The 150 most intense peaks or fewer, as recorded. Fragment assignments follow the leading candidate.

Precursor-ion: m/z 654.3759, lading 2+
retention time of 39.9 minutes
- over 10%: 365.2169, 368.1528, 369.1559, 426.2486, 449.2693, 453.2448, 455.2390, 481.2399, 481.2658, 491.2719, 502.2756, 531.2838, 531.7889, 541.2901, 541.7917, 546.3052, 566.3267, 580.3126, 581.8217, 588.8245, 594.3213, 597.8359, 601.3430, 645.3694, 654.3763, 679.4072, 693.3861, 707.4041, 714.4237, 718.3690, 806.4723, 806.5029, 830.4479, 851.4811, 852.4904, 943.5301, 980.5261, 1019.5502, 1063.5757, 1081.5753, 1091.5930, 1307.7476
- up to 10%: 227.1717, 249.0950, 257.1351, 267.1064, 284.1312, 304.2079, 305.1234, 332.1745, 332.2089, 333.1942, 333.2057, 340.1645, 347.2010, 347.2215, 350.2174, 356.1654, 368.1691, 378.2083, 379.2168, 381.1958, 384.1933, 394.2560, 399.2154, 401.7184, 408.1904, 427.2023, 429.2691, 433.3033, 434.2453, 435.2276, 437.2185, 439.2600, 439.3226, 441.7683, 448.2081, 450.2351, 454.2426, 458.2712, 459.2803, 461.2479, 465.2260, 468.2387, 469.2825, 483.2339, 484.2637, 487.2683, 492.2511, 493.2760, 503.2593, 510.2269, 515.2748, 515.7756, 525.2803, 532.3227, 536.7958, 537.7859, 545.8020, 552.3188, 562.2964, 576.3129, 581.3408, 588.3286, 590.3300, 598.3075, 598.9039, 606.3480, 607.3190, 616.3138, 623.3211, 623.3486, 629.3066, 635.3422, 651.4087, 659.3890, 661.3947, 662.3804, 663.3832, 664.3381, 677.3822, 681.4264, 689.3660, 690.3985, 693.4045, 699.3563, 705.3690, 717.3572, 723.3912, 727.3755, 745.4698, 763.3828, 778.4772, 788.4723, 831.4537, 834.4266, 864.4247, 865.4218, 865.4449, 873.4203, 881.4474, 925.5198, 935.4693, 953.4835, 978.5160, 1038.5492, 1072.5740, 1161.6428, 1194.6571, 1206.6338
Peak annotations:
ion	m/z
y3	365.2169
y4	502.2756
y5	601.3430
y6	714.4237
y7	851.4811
y7(2+)	426.2486
y8	980.5261
y9	1081.5753
y9(2+)	541.2901
y10	1194.6571
y10(2+)	597.8359
b2	227.1717
b5	594.3213
b6	707.4041
b7	806.4723
b8	943.5301
b9(2+)	545.8020
b10	1161.6428
y4-H2O	484.2637
y10-H2O(2+)	588.8245
b5-H2O	576.3129
b8-H2O	925.5198
b9-H2O(2+)	536.7958
a5	566.3267
a6	679.4072
a7	778.4772
prec-H2O(2+)	645.3694
prec(2+)	654.3763
prec	1307.7476
int EH-H2O	249.0950
int EH	267.1064
int HLV	350.2174
int TEH	368.1528
int VHFA	455.2390
int LTEH	481.2399
y7 13C	852.4904
Sequence: LLTEHLVHFAK (0.99)
Modifications: none; Error: -1.9 ppm; Explained intensity: 54%; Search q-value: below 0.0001; Stretches of unproven order: none

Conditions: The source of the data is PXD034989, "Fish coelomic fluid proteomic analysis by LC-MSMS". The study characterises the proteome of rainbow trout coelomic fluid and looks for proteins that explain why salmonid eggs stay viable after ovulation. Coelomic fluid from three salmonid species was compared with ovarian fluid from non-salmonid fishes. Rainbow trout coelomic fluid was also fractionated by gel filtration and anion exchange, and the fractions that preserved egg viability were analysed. Enzyme used for proteolysis: trypsin. Instrument | timsTOF Pro.